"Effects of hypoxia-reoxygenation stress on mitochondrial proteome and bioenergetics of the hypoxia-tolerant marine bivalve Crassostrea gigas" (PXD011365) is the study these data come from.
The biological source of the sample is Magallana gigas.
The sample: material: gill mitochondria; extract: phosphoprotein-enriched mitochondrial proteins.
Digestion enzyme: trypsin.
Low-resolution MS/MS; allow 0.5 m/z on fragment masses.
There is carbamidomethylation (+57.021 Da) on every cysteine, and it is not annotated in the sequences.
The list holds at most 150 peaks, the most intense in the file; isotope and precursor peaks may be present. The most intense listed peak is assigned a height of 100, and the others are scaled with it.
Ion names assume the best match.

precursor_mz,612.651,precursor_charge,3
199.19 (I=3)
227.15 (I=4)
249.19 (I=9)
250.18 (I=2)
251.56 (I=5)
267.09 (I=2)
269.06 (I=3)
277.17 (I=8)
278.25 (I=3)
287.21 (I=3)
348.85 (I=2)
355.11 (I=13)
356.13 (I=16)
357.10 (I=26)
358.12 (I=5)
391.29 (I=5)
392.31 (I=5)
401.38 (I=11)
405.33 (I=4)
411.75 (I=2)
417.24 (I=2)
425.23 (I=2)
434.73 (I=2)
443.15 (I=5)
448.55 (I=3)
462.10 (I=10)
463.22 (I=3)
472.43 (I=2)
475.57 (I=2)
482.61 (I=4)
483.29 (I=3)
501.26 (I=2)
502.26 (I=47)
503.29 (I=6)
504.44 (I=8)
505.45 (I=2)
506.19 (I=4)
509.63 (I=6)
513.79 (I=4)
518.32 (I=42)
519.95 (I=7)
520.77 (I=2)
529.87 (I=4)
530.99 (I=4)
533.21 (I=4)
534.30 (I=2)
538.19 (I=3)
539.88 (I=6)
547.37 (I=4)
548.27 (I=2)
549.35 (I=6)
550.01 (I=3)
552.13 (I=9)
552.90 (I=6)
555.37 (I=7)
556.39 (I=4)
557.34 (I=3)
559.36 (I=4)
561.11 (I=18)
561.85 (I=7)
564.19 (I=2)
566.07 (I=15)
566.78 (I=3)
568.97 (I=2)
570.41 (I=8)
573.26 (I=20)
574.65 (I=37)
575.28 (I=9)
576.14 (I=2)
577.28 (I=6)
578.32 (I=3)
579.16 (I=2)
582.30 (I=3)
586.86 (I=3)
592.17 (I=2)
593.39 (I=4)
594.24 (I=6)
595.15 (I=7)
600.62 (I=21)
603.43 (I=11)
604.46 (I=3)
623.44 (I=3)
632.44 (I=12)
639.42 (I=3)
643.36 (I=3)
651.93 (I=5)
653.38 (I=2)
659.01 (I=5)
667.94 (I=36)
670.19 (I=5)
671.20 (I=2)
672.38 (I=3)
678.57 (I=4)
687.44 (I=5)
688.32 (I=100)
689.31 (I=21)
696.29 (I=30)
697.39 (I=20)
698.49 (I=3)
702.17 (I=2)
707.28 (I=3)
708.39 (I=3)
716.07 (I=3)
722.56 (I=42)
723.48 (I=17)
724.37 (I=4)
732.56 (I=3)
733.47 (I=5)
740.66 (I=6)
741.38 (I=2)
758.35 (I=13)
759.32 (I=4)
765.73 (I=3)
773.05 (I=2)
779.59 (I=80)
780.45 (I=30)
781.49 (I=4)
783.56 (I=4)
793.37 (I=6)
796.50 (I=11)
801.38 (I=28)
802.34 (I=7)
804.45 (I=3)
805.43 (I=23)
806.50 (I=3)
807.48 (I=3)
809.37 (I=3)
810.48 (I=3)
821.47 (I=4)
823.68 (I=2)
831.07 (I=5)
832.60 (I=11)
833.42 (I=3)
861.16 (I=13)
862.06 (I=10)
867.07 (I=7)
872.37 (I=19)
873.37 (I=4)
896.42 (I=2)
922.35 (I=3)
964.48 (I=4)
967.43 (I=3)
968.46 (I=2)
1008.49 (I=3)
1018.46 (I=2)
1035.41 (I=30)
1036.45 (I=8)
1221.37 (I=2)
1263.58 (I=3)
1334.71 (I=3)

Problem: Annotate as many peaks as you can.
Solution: 502.26 y4, 573.26 y5 +A, 688.32 y6 +D, 801.38 y7 +L, 401.38 y7^2, 964.48 y8 +Y, 805.43 y14^2, 227.15 b2 +II, 356.13 b3 +E, 443.15 b4 +S, 758.35 b7 +PAF, 872.37 b8 +N, 1035.41 b9 +Y, 518.32 b9^2, 574.65 b10^2 +L, 1263.58 b11 +D, 632.44 b11^2, 1334.71 b12 +A, 667.94 b12^2, 796.50 y14-H2O^2, 425.23 b4-H2O, 503.29 y4 isotope, 689.31 y6 isotope, 759.32 b7 isotope, 802.34 y7 isotope, 873.37 b8 isotope, 1036.45 b9 isotope

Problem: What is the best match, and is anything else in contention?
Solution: IIESPAFNYLDAPVMR
ID confidence: confident, 99%

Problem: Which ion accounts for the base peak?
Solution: The signal at m/z 688.32 corresponds to y6, namely the last 6 residues (DAPVMR), charge 1+.